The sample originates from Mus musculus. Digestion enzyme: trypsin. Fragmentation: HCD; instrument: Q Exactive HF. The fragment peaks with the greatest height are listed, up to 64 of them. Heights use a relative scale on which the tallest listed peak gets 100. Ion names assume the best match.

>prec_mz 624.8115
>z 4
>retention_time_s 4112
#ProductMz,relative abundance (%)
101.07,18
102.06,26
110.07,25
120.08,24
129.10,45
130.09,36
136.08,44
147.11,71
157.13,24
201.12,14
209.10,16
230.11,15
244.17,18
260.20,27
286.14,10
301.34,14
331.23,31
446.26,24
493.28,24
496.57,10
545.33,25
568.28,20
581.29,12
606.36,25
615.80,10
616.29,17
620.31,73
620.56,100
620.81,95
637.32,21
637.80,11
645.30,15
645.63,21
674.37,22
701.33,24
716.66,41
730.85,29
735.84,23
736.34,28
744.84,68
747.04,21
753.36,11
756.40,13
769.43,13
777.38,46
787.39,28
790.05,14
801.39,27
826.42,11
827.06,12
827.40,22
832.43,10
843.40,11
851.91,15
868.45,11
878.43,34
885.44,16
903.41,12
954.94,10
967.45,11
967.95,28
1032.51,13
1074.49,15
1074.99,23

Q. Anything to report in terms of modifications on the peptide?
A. None to report.

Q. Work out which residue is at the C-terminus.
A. Lysine, i.e. K.

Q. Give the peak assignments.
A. 101.07: a1; 102.06: imm(E); 129.10: y1-H2O; 130.09: y1-NH3; 136.08: imm(Y); 147.11: y1; 201.12: int. SL; 230.11: a2; 260.20: y2; 286.14: int. VDA; 331.23: y3; 446.26: y4; 545.33: y5; 620.31: prec-H2O++++; 620.56: prec-NH3++++; 620.81: prec-NH3++++ M+1; 674.37: y6; 701.33: b11-NH3++; 744.84: b12-NH3++; 747.04: y19+++; 753.36: b12++; 777.38: y7; 790.05: y20+++; 801.39: b13-NH3++; 851.91: b14-NH3++; 878.43: y8; 903.41: b15-NH3++; 967.45: b16-H2O++; 1074.49: b18-H2O++; 1074.99: b18-NH3++

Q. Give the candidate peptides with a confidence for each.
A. QESNEYRRQVQSLTCEVDALK
How sure: 99%

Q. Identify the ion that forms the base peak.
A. Identity of m/z 620.56: prec-NH3++++ - the whole peptide after loss of ammonia.